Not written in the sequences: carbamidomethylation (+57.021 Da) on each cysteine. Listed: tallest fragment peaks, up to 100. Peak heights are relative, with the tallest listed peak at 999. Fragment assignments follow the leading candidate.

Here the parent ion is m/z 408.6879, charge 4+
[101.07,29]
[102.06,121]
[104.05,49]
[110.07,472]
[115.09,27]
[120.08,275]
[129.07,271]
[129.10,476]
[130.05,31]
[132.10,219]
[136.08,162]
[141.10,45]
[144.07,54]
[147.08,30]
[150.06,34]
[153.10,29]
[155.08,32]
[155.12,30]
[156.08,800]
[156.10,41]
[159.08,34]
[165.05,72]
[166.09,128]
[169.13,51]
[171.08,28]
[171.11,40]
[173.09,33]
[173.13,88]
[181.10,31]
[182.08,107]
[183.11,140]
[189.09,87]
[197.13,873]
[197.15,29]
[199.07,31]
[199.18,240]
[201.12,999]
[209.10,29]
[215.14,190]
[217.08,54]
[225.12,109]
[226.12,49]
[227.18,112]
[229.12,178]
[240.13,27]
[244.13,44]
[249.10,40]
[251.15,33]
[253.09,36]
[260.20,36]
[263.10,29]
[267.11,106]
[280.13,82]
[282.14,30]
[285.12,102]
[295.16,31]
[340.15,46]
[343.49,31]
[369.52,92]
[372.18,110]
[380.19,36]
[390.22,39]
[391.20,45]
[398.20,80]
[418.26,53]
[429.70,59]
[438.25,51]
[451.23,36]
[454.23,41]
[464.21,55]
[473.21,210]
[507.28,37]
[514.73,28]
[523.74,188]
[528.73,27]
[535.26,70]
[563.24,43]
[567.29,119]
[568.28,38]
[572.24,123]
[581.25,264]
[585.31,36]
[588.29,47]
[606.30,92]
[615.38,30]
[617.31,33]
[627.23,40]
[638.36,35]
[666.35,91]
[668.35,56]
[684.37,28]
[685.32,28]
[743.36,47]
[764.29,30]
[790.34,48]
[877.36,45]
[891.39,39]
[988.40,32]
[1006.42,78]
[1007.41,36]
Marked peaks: 156.08 -> y1, 285.12 -> y2, 398.20 -> y3, 535.26 -> y4, 606.30 -> y5, 743.36 -> y6, 372.18 -> y6^2+, 429.70 -> y7^2+, 473.21 -> y8^2+, 523.74 -> y9^2+, 581.25 -> y10^2+, 267.11 -> y2-18, 380.19 -> y3-18, 588.29 -> y5-18, 464.21 -> y8-18^2+, 514.73 -> y9-18^2+, 572.24 -> y10-18^2+, 225.12 -> b2-18, 340.15 -> b3-18, 102.06 -> a1, 215.14 -> a2, 451.23 -> internal AHLE, 110.07 -> imm. H
Potential peptides: {"EIDLDTSDHAHLEH": "99%"}
Molecular formula: C68H102N20O27 | Calculated mass: 1630.7223 Da | Error: +0.1 ppm | Cleavages seen: 10 of 13 | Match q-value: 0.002 | From protein: ATP-dependent 6-phosphofructokinase, muscle type (PFKM, P08237) | Neutral mass: 1630.722 Da | Termini: one end was not made by the enzyme

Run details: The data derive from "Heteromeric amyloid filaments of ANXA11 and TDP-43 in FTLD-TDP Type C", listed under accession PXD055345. Material from Homo sapiens was analysed. The sample: material: prefrontal cortex, sarkosyl-insoluble filament extract; clinical group: FTLD-TDP type C; extract: sarkosyl-insoluble, chymotrypsin digest; fraction: 1. Digestion was done with chymotrypsin. Fragmentation by HCD; spectra measured on Q Exactive Plus.